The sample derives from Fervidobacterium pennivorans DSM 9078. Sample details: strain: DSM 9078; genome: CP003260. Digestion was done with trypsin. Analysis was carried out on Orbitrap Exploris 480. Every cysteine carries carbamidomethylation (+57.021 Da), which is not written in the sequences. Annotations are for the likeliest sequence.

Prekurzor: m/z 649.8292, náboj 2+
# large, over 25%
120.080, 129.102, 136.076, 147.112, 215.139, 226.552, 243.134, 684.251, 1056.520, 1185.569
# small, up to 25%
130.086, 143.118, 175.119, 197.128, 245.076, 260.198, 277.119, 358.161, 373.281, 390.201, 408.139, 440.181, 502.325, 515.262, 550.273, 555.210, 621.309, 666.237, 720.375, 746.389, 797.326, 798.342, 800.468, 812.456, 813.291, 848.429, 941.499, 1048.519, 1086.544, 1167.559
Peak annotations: 120.080 (imm. F); 129.102 (y1-H2O); 130.086 (y1-NH3); 136.076 (imm. Y); 147.112 (y1); 215.139 (a2); 243.134 (b2); 245.076 (ED internal); 260.198 (y2); 277.119 (FE internal); 358.161 (b3); 373.281 (y3); 390.201 (FEI internal); 408.139 (DEY internal); 440.181 (EYF internal); 502.325 (y4); 555.210 (DEYF internal); 812.456 (y6); 941.499 (y7); 1056.520 (y8); 1167.559 (y9-H2O); 1185.569 (y9)
Peptide call: IEDEYFEIIK
Confidence: 99%
Alternative assignments: none found
Elemental formula: C61H91N11O20; Share of listed intensity explained: 73%; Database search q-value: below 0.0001; From protein: Endoglucanase (Ferpe_1841, H9UEE9); Order not fixed by the main ion series: Y5-F6
Likely interfering peptide: KYPGIQLVAEQVANFNR (3+, m/z 649.69): 175.119 (y1); 550.273 (y4); 621.309 (y5); 720.375 (y6); 800.468 (b7); 1048.519 (y9)